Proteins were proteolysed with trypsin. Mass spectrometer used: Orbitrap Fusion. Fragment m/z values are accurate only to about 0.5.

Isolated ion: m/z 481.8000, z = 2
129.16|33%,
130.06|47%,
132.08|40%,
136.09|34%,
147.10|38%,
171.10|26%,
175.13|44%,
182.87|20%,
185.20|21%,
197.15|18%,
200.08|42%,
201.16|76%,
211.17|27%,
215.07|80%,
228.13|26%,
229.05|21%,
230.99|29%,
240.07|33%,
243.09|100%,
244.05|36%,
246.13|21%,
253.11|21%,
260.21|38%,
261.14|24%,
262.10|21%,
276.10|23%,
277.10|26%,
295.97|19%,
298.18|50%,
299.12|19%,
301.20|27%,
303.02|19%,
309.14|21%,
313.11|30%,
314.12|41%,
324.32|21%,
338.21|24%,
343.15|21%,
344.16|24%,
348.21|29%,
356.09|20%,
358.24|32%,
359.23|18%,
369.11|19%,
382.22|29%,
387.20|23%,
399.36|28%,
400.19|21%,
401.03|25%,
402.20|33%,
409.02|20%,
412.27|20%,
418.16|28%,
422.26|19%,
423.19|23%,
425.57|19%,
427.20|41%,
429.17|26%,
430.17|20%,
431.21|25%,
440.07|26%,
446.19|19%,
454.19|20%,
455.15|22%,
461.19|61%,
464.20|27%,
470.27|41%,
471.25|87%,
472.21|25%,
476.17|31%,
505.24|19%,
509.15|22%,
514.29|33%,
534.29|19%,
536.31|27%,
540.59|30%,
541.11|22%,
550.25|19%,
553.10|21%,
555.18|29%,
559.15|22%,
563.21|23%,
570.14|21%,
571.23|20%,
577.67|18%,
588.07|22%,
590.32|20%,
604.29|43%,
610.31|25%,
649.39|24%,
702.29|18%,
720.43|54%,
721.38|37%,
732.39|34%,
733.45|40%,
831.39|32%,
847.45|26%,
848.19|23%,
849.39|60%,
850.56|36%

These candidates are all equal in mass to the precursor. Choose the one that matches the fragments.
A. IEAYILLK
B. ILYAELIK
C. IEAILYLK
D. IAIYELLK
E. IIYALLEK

Answer C: IEAILYLK.

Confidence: 0.99
Explained peaks: b2 (243.09), a2 (215.07), y7 (849.39), y6 (720.43), b4 (427.20), b3 (314.12), y1 (147.10), y2 (260.21), y7 isotope (850.56), imm(Y) (136.09), y4 (536.31), y5 (649.39), y3 (423.19)